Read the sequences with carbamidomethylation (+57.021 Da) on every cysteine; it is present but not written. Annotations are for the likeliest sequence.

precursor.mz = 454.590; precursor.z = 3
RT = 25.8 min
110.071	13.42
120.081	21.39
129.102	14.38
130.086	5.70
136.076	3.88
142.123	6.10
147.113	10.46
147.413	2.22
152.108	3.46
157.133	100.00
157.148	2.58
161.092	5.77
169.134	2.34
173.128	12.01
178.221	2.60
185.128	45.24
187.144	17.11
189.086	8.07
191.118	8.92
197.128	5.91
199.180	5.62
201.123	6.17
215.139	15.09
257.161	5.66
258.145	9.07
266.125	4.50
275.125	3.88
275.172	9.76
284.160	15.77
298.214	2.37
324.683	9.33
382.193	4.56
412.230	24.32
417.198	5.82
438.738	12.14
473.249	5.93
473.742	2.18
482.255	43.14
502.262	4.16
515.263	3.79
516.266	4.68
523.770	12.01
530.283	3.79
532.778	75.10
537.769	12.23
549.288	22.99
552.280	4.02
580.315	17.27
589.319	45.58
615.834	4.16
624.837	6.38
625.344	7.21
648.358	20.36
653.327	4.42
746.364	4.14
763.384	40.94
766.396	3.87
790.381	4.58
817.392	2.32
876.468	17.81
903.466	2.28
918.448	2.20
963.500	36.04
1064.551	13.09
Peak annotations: 157.133 a2; 532.778 y9++; 589.319 y10++; 185.128 b2; 482.255 y8++; 763.384 y6; 963.500 y8; 412.230 y3; 549.288 y4; 648.358 y5; 876.468 y7; 580.315 y10-H2O++; 187.144 int LT-CO; 215.139 int LT; 129.102 y1-H2O; 110.071 imm. H; 1064.551 y9; 438.738 y7++; 173.128 int SL-CO; 523.770 y9-H2O++; 147.113 y1; 275.172 y2; 324.683 y5++; 258.145 y2-NH3; 189.086 int TS; 201.123 int SL; 473.249 y8-H2O++; 197.128 int LT-H2O; 417.198 int TSLD; 161.092 int TS-CO; 130.086 y1-NH3; 257.161 y2-H2O; 382.193 y6++; 266.125 int HQ; 746.364 y6-NH3; 275.125 int HH; 298.214 b3; 473.742 y8-NH3++
Peptide: ALLTSLDVHHQK 99%
Molecular formula: C60H100N18O18; Calculated mass: 1360.7463 Da; Measured neutral mass: 1360.748 Da; Peptide ends: one end was not made by the enzyme; Residues the ladder does not order: A1-L2

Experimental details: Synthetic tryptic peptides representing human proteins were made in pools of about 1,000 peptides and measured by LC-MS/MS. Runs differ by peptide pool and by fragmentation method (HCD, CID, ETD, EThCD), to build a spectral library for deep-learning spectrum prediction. Experimental condition: run type: standard; material: synthetic tryptic peptide pool. Spectra were acquired by HCD fragmentation; the instrument was Orbitrap Fusion ETD. Source: synthetic peptides.